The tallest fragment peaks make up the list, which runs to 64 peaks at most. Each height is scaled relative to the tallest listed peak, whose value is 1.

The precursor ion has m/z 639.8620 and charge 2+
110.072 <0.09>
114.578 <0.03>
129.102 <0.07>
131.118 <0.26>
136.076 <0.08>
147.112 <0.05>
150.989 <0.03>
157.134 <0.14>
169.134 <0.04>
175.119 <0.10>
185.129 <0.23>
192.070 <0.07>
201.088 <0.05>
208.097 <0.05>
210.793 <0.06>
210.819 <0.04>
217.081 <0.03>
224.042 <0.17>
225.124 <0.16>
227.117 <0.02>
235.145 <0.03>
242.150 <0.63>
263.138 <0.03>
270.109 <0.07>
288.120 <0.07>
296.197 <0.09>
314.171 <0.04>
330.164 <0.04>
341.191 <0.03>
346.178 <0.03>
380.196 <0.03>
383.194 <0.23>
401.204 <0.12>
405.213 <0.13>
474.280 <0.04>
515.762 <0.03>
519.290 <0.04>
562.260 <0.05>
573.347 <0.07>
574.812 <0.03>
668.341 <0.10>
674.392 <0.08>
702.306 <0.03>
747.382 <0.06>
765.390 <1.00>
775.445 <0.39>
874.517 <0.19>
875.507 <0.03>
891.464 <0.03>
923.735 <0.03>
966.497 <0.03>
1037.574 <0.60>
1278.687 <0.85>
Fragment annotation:
mz,ion
147.112,y1 +K
474.280,y4 +NGR
573.347,y5 +V
674.392,y6 +T
775.445,y7 +T
874.517,y8 +V
1037.574,y9 +Y
519.290,y9^2+
242.150,b2 +LQ
405.213,b3 +Y
129.102,y1-H2O
574.812,y10-NH3^2+
225.124,b2-NH3
136.076,immonium Y
Ranking: {"LQYVTTVNGRK": 0.99}
Modified residues: none
Elemental formula: C56H95N17O17
Precursor error: +0.2 ppm
Explained intensity: 37%
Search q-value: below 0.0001
Taxon: Bacillus subtilis
Precursor neutral mass: 1277.709 Da

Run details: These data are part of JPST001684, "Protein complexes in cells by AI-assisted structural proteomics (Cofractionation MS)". Source organism: Bacillus subtilis subsp. subtilis str. 168. Experimental condition: strain: 168. Enzyme: trypsin. Instrument for these spectra: Q Exactive.